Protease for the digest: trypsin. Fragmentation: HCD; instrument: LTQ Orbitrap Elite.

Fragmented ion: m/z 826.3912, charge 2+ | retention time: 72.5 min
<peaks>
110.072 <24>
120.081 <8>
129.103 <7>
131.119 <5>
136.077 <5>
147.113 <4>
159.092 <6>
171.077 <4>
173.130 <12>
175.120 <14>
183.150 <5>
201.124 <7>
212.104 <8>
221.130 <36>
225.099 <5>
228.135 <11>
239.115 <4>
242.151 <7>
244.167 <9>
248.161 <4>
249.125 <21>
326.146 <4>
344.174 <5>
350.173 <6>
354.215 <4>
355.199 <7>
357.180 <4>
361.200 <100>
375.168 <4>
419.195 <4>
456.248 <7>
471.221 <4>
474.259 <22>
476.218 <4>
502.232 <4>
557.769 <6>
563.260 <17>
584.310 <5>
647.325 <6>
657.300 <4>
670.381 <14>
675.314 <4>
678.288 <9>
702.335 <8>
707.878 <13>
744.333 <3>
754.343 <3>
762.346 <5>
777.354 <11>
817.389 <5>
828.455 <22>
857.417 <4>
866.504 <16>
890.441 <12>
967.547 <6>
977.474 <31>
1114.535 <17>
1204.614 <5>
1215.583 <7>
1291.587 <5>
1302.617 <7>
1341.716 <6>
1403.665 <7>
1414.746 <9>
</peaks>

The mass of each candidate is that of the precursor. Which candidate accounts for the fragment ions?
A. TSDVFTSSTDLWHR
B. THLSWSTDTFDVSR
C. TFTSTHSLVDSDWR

Choice C (TFTSTHSLVDSDWR).

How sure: high
Fragment ions:
imm. H 110.072
imm. F 120.081
imm. W 159.092
int SL-CO 173.130
y1 175.120
int SL 201.124
a2 221.130
int HS 225.099
int TH 239.115
b2 249.125
int STH 326.146
y2-NH3 344.174
b3 350.173
y2 361.200
b4-H2O 419.195
y9++ 557.769
y4 563.260
b6-H2O 657.300
b6 675.314
y5 678.288
y12++ 702.335
b7-H2O 744.333
b7 762.346
y6 777.354
precursor-H2O++ 817.389
b8-H2O 857.417
y7 890.441
y8 977.474
y9 1114.535
y10 1215.583
b12 1291.587
y11 1302.617
y12 1403.665